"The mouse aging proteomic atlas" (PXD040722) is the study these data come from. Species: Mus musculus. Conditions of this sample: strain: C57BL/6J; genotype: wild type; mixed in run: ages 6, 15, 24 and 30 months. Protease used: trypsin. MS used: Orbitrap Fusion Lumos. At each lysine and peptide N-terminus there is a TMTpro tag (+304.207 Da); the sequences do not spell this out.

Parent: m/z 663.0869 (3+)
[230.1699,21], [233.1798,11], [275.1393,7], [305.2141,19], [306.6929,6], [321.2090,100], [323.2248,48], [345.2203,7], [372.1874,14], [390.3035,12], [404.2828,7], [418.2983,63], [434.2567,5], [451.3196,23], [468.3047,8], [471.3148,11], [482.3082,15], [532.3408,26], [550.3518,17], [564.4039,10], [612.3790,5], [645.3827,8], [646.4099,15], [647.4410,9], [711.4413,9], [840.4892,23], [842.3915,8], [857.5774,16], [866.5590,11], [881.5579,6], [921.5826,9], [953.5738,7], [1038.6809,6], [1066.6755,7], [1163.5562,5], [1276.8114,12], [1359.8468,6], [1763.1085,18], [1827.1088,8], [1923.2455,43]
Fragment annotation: 451.3196: y1 | 305.2141: cleaved tag | 857.5774: y5-CH4SO | 1276.8114: b6 | 866.5590: b2 | 564.4039: y2 | 647.4410: y3-CH4SO | 921.5826: y5 | 711.4413: y3 | 1066.6755: b4 | 1359.8468: b7-CH4SO | 1038.6809: a4 | 434.2567: b1
ID: EKVTPLM(+15.99)IK
Match confidence: 0.90
Runners-up: none found
Modified residues: oxidation on M7
Molecular formula: C72[13C]21H162N14[15N]6O23S
Intensity explained: 22%
Neutral mass: 1986.239 Da
Residues whose order the peaks leave open: V3-T4, P5-L6